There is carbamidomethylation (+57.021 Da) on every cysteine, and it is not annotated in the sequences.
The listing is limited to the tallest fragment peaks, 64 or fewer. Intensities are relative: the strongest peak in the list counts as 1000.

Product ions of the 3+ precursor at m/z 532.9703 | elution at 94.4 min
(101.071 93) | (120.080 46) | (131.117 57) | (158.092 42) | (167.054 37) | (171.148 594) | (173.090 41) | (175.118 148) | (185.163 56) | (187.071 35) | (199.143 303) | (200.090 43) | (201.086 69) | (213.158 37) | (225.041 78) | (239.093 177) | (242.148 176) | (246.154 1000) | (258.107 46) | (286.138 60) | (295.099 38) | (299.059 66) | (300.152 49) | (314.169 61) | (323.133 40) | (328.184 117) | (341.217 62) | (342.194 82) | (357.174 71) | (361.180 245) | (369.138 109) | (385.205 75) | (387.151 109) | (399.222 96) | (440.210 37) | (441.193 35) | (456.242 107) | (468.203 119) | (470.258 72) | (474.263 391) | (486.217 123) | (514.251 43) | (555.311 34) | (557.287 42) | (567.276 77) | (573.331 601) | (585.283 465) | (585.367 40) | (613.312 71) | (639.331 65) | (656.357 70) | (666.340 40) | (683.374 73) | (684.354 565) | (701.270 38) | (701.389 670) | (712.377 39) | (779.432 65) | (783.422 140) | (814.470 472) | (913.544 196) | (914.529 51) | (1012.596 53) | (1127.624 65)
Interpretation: VVEAADVVIQVLDAR, probability 99%
Modified residues: none
Monoisotopic mass: 1595.8883 Da
Precursor mass error: +0.5 ppm
Share of listed intensity explained: 85%
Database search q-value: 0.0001
Species: Marchantia polymorpha
Order taken from the database: none
Ions assigned: 175.118 (y1) | 246.154 (y2) | 361.180 (y3) | 474.263 (y4) | 573.331 (y5) | 701.389 (y6) | 814.470 (y7) | 913.544 (y8) | 1012.596 (y9) | 1127.624 (y10) | 199.143 (b2) | 328.184 (b3) | 399.222 (b4) | 470.258 (b5) | 585.283 (b6) | 684.354 (b7) | 783.422 (b8) | 158.092 (y1-NH3) | 683.374 (y6-H2O) | 342.194 (y6-H2O++) | 555.311 (y10-H2O++) | 567.276 (b6-H2O) | 666.340 (b7-H2O) | 171.148 (a2) | 557.287 (a6) | 656.357 (a7) | 173.090 (EA-CO internal) | 185.163 (VI-CO internal) | 187.071 (AD internal) | 201.086 (EA internal) | 213.158 (VI internal) | 242.148 (IQ internal) | 258.107 (AAD internal) | 286.138 (ADV internal) | 300.152 (VEA internal) | 314.169 (DVV internal) | 341.217 (VIQ internal) | 357.174 (AADV internal) | 385.205 (ADVV internal) | 387.151 (EAAD internal) | 456.242 (QVLD internal) | 101.071 (immonium Q)

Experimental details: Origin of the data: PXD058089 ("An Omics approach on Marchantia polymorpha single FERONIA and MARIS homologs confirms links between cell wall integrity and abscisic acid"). The specimen is from Marchantia polymorpha. The protein sample was treated with trypsin for digestion. Acquired on Q Exactive Plus with HCD.